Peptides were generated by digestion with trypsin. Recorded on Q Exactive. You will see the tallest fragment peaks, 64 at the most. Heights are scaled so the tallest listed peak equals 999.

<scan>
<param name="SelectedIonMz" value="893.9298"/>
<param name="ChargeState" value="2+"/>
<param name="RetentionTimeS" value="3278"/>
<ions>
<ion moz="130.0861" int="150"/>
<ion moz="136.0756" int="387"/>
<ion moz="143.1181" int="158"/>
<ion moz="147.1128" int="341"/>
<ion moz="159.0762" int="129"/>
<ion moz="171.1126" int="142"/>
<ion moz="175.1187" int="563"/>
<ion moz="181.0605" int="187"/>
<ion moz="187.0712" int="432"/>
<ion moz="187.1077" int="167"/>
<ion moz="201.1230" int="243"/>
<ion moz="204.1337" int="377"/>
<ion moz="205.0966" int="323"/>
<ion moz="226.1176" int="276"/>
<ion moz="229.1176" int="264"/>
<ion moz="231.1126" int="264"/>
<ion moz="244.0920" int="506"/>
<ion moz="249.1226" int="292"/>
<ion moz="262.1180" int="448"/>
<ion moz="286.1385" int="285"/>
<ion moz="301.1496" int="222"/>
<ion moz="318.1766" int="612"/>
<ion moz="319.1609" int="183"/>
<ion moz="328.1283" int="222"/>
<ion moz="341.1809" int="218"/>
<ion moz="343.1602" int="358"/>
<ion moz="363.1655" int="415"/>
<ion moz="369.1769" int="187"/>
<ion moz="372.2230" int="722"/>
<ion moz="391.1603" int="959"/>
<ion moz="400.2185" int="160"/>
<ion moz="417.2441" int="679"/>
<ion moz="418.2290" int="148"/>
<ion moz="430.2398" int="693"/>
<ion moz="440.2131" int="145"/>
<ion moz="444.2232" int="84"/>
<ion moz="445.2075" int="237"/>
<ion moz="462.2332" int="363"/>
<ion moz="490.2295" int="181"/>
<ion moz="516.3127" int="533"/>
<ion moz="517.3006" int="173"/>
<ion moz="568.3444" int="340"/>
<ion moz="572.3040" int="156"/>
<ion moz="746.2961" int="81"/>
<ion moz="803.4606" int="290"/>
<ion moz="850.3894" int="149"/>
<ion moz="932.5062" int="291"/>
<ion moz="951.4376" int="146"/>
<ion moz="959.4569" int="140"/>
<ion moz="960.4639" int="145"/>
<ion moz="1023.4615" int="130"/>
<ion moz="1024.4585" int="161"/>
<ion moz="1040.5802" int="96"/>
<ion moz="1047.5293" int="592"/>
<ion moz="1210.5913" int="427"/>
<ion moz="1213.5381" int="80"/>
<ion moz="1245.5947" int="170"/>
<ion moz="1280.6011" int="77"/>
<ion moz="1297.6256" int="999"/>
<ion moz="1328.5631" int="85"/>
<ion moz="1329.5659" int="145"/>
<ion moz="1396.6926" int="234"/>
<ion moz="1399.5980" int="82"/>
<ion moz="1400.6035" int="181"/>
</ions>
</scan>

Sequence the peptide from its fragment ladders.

The precursor has m/z 893.9298 and charge 2+, which gives a neutral mass of 1785.845 Da.

y ladder from the C-terminus, baseline water + proton = 19.018:
y1 147.1128: +128.0950 = K
y2 204.1337: +57.0209 = G
y3 318.1766: +114.0429 = N
y4 417.2441: +99.0675 = V
y5 516.3127: +99.0686 = V
y? 803.4606: +287.1479 = possibly M + R
y? 932.5062: +129.0456 = E
y? 1047.5293: +115.0231 = D
y? 1210.5913: +163.0620 = Y
y? 1297.6256: +87.0343 = S
y? 1396.6926: +99.0670 = V
Spacing between the final y ion and MH+: 390.16 = a stretch that the mass alone does not identify

b ions: N-terminus first, starting mass one proton (1.007):
b2 205.0966: +204.0893 = possibly F + G
b3 262.1180: +57.0214 = G
b4 391.1603: +129.0423 = E
b5 490.2295: +99.0692 = V

Partial sequence: (204.0893 Da)GEVSYDE(287.1479 Da)VVNGK.

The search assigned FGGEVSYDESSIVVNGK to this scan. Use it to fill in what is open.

204.0893 = FG (calculated 204.090)
287.1479 = SSI (calculated 287.148)
Peptide mass: 1785.842 Da (calculated).

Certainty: 99%
Annotation: y1-NH3 (130.09) | imm(Y) (136.08) | y1 (147.11) | int(GE-CO) (159.08) | int(GE) (187.07) | y2-NH3 (187.11) | int(SI) (201.12) | y2 (204.13) | b2 (205.10) | int(EV) (229.12) | int(GGE) (244.09) | b3 (262.12) | int(GEV) (286.14) | y3-NH3 (301.15) | y3 (318.18) | int(GGEV) (343.16) | a4 (363.17) | b4 (391.16) | y4-NH3 (400.22) | y4 (417.24) | a5 (462.23) | b5 (490.23) | y5 (516.31) | y8 (803.46) | y9 (932.51) | y10 (1047.53) | y11 (1210.59) | y12-NH3 (1280.60) | y12 (1297.63) | y13 (1396.69)